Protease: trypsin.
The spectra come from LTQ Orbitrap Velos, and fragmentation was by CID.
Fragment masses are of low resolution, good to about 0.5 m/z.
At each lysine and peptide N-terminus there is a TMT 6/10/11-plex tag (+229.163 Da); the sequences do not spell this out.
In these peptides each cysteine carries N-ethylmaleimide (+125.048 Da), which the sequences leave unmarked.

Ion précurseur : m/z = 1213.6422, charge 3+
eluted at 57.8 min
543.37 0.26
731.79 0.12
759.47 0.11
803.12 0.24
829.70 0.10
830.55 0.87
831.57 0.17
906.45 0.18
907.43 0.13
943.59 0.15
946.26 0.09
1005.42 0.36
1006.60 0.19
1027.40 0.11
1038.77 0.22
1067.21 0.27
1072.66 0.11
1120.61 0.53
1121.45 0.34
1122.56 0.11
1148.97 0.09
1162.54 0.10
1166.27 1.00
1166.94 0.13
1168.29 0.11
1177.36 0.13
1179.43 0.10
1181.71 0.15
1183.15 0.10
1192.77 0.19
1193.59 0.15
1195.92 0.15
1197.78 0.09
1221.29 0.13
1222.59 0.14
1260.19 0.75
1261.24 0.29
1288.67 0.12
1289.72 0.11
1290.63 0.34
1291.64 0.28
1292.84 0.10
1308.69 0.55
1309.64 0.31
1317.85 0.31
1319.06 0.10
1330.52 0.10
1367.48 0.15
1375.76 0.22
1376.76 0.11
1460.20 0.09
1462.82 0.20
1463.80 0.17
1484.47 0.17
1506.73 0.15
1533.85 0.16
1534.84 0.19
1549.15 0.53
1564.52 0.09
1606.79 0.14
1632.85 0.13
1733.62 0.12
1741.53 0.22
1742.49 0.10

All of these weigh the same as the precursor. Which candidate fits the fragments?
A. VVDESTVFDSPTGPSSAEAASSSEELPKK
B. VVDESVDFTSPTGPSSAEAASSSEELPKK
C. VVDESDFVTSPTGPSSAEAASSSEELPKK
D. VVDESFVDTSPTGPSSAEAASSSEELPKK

D: VVDESFVDTSPTGPSSAEAASSSEELPKK. Matched b and y fragment ions: 22 for A, 24 for B, 25 for C and 28 for D.

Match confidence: 99%
Fragment annotation:
- 543.37: b3
- 759.47: b5
- 803.12: y11++
- 830.55: y3
- 831.57: y3 isotope
- 906.45: b6
- 907.43: b6 isotope
- 943.59: y4
- 1005.42: b7
- 1006.60: b7 isotope
- 1038.77: y16++
- 1067.21: y17++
- 1072.66: y5
- 1120.61: b8
- 1121.45: b8 isotope
- 1166.27: y19++
- 1260.19: y21++
- 1288.67: y7
- 1289.72: y7 isotope
- 1290.63: b10-H2O
- 1291.64: b10-H2O isotope
- 1308.69: b10
- 1309.64: b10 isotope
- 1317.85: y22++
- 1367.48: y23++
- 1375.76: y8
- 1376.76: y8 isotope
- 1462.82: y9
- 1463.80: y9 isotope
- 1484.47: y25++
- 1506.73: b12
- 1533.85: y10
- 1549.15: y26++
- 1606.79: y27++